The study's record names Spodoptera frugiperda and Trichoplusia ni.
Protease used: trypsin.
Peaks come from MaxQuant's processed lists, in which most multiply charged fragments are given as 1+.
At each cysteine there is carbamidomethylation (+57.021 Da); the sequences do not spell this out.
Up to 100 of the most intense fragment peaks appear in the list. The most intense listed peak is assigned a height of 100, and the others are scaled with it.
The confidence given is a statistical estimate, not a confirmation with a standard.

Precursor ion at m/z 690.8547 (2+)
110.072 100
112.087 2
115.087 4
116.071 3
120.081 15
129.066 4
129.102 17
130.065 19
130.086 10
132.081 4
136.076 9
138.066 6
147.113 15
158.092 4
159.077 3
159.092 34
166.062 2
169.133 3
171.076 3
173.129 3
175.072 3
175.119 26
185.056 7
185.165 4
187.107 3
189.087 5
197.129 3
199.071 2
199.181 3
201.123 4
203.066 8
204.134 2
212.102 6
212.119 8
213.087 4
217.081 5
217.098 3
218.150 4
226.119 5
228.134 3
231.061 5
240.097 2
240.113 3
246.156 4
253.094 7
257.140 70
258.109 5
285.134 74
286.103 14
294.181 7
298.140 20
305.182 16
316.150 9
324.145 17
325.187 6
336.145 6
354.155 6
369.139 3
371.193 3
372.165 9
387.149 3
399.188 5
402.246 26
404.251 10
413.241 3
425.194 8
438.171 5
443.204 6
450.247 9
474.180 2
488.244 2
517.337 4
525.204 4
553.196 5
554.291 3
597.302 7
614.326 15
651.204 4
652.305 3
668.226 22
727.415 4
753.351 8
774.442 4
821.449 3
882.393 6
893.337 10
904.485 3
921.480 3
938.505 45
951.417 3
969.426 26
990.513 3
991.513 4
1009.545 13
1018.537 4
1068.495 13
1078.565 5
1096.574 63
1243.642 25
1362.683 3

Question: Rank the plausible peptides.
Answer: HFSAPNLPDLNR - confident

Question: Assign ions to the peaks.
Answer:
imm(H) 110.072
imm(R-NH3) 112.087
imm(F) 120.081
y1-NH3 158.092
SA internal 159.077
y1 175.119
PN internal 212.102
PD internal 213.087
NL internal 228.134
a2 257.140
b2 285.134
PNL internal 325.187
b3-H2O 354.155
b3 372.165
y3 402.246
b4-H2O 425.194
b4 443.204
y5-NH3 597.302
y5 614.326
y6 727.415
y8-NH3 921.480
y8 938.505
y9 1009.545
y10-H2O 1078.565
y10 1096.574
y11 1243.642